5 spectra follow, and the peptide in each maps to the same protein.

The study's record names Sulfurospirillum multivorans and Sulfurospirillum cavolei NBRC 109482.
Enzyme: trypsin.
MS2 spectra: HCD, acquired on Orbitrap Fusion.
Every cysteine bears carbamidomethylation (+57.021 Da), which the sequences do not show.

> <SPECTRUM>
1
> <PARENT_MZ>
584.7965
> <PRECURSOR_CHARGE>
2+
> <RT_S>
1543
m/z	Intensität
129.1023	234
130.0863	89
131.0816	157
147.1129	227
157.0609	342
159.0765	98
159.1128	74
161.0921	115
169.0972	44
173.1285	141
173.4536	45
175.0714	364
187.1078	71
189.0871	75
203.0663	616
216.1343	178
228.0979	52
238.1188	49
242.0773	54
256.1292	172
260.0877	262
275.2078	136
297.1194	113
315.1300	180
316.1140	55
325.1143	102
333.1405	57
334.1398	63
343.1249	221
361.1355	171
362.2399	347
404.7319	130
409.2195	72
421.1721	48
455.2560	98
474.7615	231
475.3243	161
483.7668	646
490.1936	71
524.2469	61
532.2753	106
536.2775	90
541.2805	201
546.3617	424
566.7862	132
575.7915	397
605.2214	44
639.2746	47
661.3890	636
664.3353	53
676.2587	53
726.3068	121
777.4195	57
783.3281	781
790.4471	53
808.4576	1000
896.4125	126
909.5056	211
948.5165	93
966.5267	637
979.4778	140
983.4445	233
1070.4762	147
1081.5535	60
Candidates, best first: {"SDGTFDALSKK": "very strong, 99%"}
Ions assigned:
808.4576,y7
483.7668,y9 2+
966.5267,y9
661.3890,y6
203.0663,b2
546.3617,y5
575.7915,prec-H2O 2+
175.0714,a2
362.2399,y3
260.0877,b3
129.1023,y1-H2O
474.7615,y9-H2O 2+
147.1129,y1
343.1249,b4-H2O
909.5056,y8
541.2805,y10 2+
216.1343,int(SK)
361.1355,b4
475.3243,y4
131.0816,int(GT-CO)
275.2078,y2
404.7319,y7 2+
532.2753,y10-H2O 2+
159.0765,int(GT)
455.2560,y8 2+
948.5165,y9-H2O
130.0863,y1-NH3
490.1936,b5-H2O
334.1398,int(FDA)
1081.5535,y10
333.1405,a4
242.0773,b3-H2O
676.2587,b7-H2O
790.4471,y7-H2O
421.1721,int(DGTF)
605.2214,b6-H2O

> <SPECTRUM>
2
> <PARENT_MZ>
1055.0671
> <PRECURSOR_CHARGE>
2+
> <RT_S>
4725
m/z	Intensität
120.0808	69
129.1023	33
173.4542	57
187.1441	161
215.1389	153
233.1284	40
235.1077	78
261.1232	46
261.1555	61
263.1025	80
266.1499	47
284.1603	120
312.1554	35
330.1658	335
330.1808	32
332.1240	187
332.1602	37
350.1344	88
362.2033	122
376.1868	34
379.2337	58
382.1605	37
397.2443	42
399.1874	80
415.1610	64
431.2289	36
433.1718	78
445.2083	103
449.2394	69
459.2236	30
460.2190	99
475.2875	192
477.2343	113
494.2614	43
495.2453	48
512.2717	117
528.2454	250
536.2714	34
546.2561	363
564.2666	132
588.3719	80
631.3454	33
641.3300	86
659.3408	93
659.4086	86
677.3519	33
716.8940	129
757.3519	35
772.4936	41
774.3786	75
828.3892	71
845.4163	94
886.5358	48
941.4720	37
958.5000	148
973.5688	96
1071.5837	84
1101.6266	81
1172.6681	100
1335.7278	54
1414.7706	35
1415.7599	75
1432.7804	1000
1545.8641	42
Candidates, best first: {"TIDFSIPYAQSNLAILTNK": "very strong, 99%"}
Ions assigned:
1432.7804,y13
546.2561,b5-H2O
330.1658,b3
475.2875,y4
332.1240,int(DFS-H2O)
187.1441,a2
215.1389,b2
564.2666,b5
716.8940,y13 2+
362.2033,y3
477.2343,b4
1172.6681,y11
460.2190,int(PYAQ)
973.5688,y9
659.3408,b6-H2O
350.1344,int(DFS)
659.4086,y6
1101.6266,y10
588.3719,y5
263.1025,int(DF)
235.1077,int(FS)
1415.7599,y13-NH3
449.2394,a4
120.0808,Imm-F
261.1555,y2
1335.7278,y12
886.5358,y8
261.1232,int(PY)
1545.8641,y14
772.4936,y7
233.1284,int(PY-CO)
332.1602,int(PYA)
312.1554,b3-H2O
1414.7706,y13-H2O
376.1868,int(IDF)
536.2714,a5
129.1023,y1-H2O
677.3519,b6
459.2236,b4-H2O

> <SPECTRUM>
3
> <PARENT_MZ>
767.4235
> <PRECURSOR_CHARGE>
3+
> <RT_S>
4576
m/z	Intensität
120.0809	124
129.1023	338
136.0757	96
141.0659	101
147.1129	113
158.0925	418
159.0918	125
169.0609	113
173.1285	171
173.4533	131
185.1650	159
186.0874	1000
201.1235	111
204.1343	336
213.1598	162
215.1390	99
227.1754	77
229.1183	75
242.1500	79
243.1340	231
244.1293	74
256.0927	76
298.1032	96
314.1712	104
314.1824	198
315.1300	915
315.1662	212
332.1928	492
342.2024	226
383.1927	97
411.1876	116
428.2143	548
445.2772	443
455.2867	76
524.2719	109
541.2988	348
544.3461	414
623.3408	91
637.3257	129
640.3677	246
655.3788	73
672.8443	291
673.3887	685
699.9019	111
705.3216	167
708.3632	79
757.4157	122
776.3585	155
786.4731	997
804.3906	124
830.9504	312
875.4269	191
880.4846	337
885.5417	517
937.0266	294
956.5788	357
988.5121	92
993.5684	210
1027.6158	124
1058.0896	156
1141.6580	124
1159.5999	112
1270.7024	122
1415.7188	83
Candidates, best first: {"NAELLVFDKENAAVLEVIQGK": "very strong, 99%"}
Ions assigned:
186.0874,b2
786.4731,y7
315.1300,b3
673.3887,y6
428.2143,b4
885.5417,y8
332.1928,y3
445.2772,y4
158.0925,a2
544.3461,y5
956.5788,y9
541.2988,b5
129.1023,y1-H2O
880.4846,y16 2+
204.1343,y2
830.9504,y15 2+
937.0266,y17 2+
672.8443,b12 2+
640.3677,b6
243.1340,int(EL)
342.2024,int(VLE)
315.1662,y3-NH3
993.5684,y18 2+
314.1824,y3-H2O
213.1598,int(LV)
185.1650,int(LV-CO)
1058.0896,y19 2+
637.3257,b11 2+
120.0809,Imm-F
1141.6580,y11
1027.6158,y10
1270.7024,y12
757.4157,y14 2+
411.1876,b4-NH3
169.0609,b2-NH3
147.1129,y1
1159.5999,b10
201.1235,int(EV-CO)
699.9019,y13 2+
524.2719,b5-NH3
314.1712,int(AEL)
215.1390,int(EL-CO)
298.1032,b3-NH3
623.3408,b6-NH3
1415.7188,b13
708.3632,b13 2+
242.1500,int(IQ)
227.1754,int(LL)
455.2867,int(ELLV)
229.1183,int(EV)
244.1293,int(DK)
655.3788,y6-H2O

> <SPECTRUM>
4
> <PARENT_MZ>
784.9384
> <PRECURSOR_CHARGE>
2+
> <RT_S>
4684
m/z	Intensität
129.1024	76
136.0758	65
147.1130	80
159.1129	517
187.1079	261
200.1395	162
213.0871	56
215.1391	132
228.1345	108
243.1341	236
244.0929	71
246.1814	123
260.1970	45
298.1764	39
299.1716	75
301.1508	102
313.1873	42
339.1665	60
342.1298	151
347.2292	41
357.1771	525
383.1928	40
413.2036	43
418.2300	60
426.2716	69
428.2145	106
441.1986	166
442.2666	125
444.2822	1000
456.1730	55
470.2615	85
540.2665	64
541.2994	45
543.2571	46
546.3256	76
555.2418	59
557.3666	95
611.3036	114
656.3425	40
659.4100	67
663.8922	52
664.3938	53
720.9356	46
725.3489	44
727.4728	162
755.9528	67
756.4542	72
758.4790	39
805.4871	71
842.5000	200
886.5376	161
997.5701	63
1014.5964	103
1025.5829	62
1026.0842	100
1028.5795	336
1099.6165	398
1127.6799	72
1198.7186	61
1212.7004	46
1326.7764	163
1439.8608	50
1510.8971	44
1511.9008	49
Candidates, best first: {"IENIAWDGLIPSLK": "very strong, 99%"}
Ions assigned:
444.2822,y4
357.1771,b3
1099.6165,y10
1028.5795,y9
243.1341,b2
842.5000,y8
200.1395,int(NI-CO)
727.4728,y7
215.1391,a2
442.2666,a4
228.1345,int(NI)
428.2145,int(ENIA)
557.3666,y5
470.2615,b4
147.1130,y1
129.1024,y1-H2O
299.1716,int(NIA)
244.0929,int(EN)
426.2716,y4-H2O
339.1665,b3-H2O
1212.7004,y11
541.2994,b5
260.1970,y2
347.2292,y3
298.1764,int(IPS)

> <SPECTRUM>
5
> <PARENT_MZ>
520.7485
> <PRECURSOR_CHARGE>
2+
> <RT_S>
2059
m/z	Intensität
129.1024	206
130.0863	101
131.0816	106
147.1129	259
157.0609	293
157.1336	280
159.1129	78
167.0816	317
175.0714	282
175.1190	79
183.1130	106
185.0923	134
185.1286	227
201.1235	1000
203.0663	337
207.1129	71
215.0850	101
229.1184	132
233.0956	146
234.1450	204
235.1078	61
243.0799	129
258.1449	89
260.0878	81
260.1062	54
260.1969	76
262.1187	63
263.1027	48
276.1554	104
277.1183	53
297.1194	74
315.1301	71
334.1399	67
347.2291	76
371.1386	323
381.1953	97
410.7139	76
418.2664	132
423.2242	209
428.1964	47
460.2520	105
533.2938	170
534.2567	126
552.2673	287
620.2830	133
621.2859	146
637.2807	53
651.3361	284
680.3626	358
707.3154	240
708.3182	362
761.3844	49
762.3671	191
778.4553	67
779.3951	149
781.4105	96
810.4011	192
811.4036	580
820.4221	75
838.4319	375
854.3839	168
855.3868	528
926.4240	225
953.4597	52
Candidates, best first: {"SDGTFDALSK": "very strong, 99%"}
Ions assigned:
838.4319,y8
680.3626,y6
203.0663,b2
175.0714,a2
147.1129,y1
129.1024,y1-H2O
234.1450,y2
533.2938,y5
418.2664,y4
130.0863,y1-NH3
781.4105,y7
258.1449,y5-H2O 2+
260.0878,b3
410.7139,y8-H2O 2+
347.2291,y3
820.4221,y8-H2O
334.1399,int(FDA)
953.4597,y9

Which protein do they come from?
Polar amino acid-binding periplasmic protein (SMUL_2075, A0AA86DZY4, Sulfurospirillum multivorans).

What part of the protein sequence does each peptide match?
IENIAWDGLIPSLK (67-80), TIDFSIPYAQSNLAILTNK (100-118), NAELLVFDKENAAVLEVIQGK (153-173), SDGTFDALSK (233-242), SDGTFDALSKK (233-243).

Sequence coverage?
Together they cover 65 out of 261 residues (25%).